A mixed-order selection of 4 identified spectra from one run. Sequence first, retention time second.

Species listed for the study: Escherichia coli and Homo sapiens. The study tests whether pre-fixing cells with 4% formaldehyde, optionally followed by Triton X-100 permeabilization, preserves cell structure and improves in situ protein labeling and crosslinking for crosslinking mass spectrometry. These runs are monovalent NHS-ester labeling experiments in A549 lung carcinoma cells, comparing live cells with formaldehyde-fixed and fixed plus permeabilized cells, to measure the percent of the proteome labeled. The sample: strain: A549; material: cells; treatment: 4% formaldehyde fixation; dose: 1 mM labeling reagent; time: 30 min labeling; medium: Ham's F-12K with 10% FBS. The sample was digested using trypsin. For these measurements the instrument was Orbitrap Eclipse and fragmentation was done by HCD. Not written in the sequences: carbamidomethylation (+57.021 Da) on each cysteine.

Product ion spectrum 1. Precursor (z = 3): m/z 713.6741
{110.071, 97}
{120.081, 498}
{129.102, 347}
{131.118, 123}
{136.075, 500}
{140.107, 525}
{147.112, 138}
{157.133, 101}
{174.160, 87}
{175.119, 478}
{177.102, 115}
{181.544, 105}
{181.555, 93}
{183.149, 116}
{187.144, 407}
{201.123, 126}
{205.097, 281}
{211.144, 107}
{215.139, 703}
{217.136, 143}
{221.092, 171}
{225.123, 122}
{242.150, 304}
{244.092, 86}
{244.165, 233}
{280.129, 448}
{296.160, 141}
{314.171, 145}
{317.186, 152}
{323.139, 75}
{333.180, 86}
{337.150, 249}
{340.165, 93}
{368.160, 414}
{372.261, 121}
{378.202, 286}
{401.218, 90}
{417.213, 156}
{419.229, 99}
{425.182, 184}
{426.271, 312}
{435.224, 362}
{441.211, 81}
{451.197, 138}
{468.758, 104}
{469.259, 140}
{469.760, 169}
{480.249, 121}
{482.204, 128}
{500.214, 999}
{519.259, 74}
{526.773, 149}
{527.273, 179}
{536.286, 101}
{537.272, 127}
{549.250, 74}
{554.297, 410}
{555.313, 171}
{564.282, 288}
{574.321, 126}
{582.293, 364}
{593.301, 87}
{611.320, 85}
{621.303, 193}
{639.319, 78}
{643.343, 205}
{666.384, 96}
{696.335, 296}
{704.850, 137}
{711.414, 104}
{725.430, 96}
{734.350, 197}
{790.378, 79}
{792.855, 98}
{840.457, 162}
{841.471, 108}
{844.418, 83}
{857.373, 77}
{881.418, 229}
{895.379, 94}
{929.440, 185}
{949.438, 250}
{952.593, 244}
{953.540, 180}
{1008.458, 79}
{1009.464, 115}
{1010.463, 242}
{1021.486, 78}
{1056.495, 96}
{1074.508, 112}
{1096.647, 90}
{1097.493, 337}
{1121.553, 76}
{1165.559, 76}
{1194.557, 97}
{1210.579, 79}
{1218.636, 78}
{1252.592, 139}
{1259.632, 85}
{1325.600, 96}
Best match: LQK(+56.03)EMQDLSEFCSDKPK (prob. 0.90)
Fragment ions: 120.081 Imm-F; 129.102 y1-H2O+; 147.112 y1+; 225.123 b2-NH3+; 242.150 b2+; 244.165 y2+; 372.261 y3+; 426.271 b3+; 441.211 y7++; 549.250 y9++; 555.313 b4+; 574.321 y5+; 734.350 y6+; 792.855 y13++; 857.373 y14++; 881.418 y7+; 929.440 b7+; 949.438 y15++; 1010.463 y8+; 1097.493 y9+; 1210.579 y10+; 1325.600 y11+
Elution time: 100.1 minutes

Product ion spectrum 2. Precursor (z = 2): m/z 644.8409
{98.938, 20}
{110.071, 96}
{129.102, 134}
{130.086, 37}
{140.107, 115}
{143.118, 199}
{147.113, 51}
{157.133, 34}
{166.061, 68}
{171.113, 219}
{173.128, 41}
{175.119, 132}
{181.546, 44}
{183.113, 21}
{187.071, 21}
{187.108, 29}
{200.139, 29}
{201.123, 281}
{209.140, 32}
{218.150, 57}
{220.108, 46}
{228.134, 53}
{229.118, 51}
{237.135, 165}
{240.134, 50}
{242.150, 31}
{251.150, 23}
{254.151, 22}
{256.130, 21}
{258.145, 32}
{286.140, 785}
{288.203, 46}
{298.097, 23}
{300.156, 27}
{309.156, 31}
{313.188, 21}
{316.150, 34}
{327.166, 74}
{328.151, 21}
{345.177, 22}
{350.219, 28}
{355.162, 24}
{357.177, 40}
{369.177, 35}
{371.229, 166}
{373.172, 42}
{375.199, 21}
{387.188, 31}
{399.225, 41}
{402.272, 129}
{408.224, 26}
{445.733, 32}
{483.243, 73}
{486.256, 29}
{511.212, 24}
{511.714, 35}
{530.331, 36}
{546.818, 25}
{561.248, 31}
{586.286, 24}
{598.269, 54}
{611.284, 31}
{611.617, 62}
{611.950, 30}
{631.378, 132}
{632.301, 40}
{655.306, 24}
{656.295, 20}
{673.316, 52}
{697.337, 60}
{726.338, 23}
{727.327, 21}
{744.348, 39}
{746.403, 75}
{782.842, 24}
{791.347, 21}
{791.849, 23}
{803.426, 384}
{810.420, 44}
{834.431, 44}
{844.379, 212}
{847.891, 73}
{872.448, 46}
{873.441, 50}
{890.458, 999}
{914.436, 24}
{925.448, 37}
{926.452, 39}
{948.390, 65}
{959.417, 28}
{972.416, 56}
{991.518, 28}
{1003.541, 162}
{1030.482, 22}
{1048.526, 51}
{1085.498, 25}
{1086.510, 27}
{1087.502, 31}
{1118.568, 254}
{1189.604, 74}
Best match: VADISGDTQK(+56.03)AK (prob. 0.90)
Fragment ions: 129.102 y1-H2O+; 130.086 y1-NH3+; 143.118 a2+; 147.113 y1+; 171.113 b2+; 187.071 internal AD; 200.139 y2-H2O+; 201.123 y2-NH3+; 218.150 y2+; 229.118 internal DI; 258.145 a3+; 286.140 b3+; 300.156 internal ADI; 313.188 internal QK(+56.03); 316.150 internal DIS; 371.229 a4+; 373.172 internal DISG; 387.188 internal ADIS; 399.225 b4+; 402.272 y3+; 445.733 y8++; 486.256 b5+; 530.331 y4+; 631.378 y5+; 746.403 y6+; 803.426 y7+; 872.448 y8-H2O+; 890.458 y8+; 1003.541 y9+; 1118.568 y10+; 1189.604 y11+
Elution time: 42.2 minutes

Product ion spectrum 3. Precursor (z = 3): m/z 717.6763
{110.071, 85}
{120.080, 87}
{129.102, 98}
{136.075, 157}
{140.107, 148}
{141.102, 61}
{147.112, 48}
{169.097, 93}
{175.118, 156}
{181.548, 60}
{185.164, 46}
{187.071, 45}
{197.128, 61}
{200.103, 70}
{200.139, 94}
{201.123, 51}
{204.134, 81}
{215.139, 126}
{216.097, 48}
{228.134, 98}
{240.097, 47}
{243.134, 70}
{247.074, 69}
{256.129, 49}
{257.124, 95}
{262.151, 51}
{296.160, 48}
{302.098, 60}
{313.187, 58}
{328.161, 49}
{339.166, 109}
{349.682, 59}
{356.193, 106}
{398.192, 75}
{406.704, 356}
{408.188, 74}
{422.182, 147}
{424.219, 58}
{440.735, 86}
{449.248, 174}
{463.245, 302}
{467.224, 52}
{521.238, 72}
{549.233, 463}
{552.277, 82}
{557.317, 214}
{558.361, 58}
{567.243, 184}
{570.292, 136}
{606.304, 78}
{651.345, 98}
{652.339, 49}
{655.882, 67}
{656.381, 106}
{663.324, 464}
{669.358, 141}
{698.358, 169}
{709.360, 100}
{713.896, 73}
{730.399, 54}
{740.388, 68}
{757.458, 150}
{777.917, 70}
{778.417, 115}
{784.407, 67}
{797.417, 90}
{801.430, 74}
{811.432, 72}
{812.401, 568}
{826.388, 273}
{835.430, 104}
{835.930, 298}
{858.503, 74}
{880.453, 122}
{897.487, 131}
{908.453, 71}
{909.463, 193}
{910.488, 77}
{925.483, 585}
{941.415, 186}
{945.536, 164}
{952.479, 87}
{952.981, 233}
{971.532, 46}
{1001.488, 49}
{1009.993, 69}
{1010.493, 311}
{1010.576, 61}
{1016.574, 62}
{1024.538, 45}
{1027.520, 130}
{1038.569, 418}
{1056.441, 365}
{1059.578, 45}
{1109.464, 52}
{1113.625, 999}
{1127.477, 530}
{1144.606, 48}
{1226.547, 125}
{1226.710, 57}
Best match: ELAQQVQQVADDYGK(+56.03)CSR (prob. 0.90)
Fragment ions: 136.075 Imm-Y; 175.118 y1+; 215.139 a2+; 243.134 b2+; 262.151 y2+; 296.160 b3-H2O+; 302.098 internal ADD; 313.187 internal LAQ; 328.161 internal AQQ; 356.193 internal QQV; 422.182 y3+; 424.219 b4-H2O+; 552.277 b5-H2O+; 570.292 b5+; 606.304 y4+; 651.345 b6-H2O+; 663.324 y5+; 669.358 b6+; 797.417 b7+; 826.388 y6+; 908.453 b8-NH3+; 925.483 b8+; 941.415 y7+; 1024.538 b9+; 1056.441 y8+; 1109.464 y9-H2O+; 1127.477 y9+; 1226.547 y10+
Elution time: 119.2 minutes

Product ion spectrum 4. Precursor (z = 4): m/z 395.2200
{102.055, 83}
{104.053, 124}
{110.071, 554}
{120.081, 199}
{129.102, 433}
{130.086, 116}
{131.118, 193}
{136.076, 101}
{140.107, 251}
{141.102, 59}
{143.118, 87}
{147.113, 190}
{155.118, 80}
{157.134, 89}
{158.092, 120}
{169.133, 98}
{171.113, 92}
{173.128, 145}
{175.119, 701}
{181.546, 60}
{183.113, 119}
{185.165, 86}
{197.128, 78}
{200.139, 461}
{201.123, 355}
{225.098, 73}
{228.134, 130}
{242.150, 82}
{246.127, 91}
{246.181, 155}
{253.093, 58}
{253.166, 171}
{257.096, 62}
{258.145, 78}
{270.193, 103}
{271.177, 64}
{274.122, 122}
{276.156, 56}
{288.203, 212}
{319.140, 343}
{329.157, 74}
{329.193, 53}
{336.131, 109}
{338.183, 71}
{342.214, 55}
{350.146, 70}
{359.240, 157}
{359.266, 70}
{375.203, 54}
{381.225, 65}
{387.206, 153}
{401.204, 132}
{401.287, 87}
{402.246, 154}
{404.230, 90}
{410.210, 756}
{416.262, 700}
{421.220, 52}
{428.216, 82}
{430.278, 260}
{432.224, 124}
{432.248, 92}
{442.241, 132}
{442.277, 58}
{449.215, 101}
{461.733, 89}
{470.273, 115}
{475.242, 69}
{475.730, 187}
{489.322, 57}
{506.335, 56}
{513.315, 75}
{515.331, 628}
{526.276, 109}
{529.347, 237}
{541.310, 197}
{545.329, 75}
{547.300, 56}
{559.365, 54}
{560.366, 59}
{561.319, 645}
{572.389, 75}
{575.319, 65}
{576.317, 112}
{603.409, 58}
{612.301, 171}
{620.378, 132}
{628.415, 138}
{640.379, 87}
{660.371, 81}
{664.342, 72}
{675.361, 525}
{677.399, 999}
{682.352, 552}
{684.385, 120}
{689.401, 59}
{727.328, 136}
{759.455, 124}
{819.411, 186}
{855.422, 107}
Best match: LRAEPDHMVLGK(+56.03)R (prob. 0.90)
Fragment ions: 102.055 Imm-E; 104.053 Imm-M; 110.071 Imm-H; 158.092 y1-NH3+; 175.119 y1+; 253.166 b2-NH3+; 270.193 b2+; 342.214 y2-NH3+; 350.146 internal PDH; 359.240 y2+; 401.204 b7-H2O++; 410.210 b7++; 416.262 y3+; 442.277 a4+; 470.273 b4+; 475.730 b8++; 529.347 y4+; 628.415 y5+; 664.342 b6-H2O+; 682.352 b6+; 759.455 y6+; 819.411 b7+
Elution time: 56.9 minutes